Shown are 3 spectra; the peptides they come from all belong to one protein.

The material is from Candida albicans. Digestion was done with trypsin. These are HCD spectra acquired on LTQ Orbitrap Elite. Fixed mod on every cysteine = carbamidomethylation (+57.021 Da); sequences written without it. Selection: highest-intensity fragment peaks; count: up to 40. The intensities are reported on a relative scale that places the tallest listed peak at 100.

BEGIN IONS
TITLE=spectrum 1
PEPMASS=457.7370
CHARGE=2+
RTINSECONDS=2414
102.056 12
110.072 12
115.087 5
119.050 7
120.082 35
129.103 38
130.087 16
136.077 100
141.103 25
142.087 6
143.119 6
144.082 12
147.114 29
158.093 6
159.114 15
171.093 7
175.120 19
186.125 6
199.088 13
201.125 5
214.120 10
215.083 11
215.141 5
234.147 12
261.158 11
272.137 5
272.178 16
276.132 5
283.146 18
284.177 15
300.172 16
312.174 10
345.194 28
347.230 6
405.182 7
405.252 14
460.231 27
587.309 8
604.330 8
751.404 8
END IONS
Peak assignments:
m/z 147.11: y1 +K
m/z 234.15: y2 +S
m/z 347.23: y3 +I
m/z 604.33: y5 +QE
m/z 751.40: y6 +F
m/z 129.10: y1-H2O
m/z 130.09: y1-NH3
m/z 587.31: y5-NH3
m/z 283.15: a2
m/z 405.18: int FQE
m/z 102.06: imm. E
m/z 120.08: imm. F
m/z 136.08: imm. Y
Putative peptide: YFQEISK
Conf.: very strong, 98%

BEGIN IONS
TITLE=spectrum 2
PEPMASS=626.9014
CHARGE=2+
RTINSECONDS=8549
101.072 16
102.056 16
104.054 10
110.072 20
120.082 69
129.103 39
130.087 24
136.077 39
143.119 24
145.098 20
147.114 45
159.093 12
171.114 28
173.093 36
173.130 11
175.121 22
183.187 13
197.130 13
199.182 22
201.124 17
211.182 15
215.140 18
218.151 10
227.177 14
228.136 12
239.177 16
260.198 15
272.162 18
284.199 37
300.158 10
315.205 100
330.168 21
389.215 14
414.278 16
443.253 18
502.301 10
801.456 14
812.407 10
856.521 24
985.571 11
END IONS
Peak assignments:
m/z 147.11: y1 +K
m/z 218.15: y2 +A
m/z 315.21: y3 +P
m/z 414.28: y4 +V
m/z 856.52: y8
m/z 171.11: b2 +LG
m/z 284.20: b3 +L
m/z 129.10: y1-H2O
m/z 130.09: y1-NH3
m/z 201.12: y2-NH3
m/z 143.12: a2
m/z 330.17: int LSE
m/z 443.25: int LLSE
m/z 102.06: imm. E
Putative peptide: LGLLSELLVPAK
Conf.: very strong, 99%

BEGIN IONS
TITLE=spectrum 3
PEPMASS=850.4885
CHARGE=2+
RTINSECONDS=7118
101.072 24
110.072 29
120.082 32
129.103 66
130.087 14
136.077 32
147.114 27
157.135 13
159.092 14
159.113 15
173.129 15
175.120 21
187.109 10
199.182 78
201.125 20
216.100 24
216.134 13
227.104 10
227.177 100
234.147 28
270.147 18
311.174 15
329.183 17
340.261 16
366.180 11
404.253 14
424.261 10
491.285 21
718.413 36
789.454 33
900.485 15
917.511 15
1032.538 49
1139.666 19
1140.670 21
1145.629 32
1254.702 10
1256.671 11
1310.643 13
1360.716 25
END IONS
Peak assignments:
m/z 147.11: y1 +K
m/z 234.15: y2 +S
m/z 404.25: y4 +GL
m/z 491.29: y5 +S
m/z 718.41: y8 +GGL
m/z 789.45: y9 +A
m/z 917.51: y10 +Q
m/z 1032.54: y11 +D
m/z 1145.63: y12 +L
m/z 1360.72: y14 +SQ
m/z 227.18: b2 +LL
m/z 340.26: b3 +L
m/z 129.10: y1-H2O
m/z 130.09: y1-NH3
m/z 216.13: y2-H2O
m/z 900.49: y10-NH3
m/z 199.18: a2
m/z 173.13: int LS-CO
m/z 201.13: int LS
m/z 216.10: int SQ
m/z 311.17: int LSQ-H2O
m/z 329.18: int LSQ
m/z 101.07: imm. Q
Putative peptide: LLLSQLDQAGGLSGLSK
Conf.: very strong, 99%

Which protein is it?
Mitochondrial 15S rRNA processing factor CCM1 (CCM1, Q5A8W9).

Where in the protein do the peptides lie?
LGLLSELLVPAK (157-168), LLLSQLDQAGGLSGLSK (185-201), YFQEISK (263-269).

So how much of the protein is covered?
Out of 768 residues, 36; that is 5%.